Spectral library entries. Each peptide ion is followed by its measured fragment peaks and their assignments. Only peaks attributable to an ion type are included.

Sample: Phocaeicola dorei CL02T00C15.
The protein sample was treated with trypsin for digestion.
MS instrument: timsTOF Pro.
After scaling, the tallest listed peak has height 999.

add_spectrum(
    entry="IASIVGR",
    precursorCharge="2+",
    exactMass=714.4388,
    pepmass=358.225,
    peakList=[(254.149, 22, "b3-18"), (272.158, 57, "b3"), (314.180, 47, "y3-17"), (331.208, 112, "y3"), (444.294, 69, "y4"), (513.312, 55, "y5-18"), (531.324, 904, "y5"), (584.351, 95, "y6-18"), (602.361, 999, "y6")]
)
Certainty: fairly confident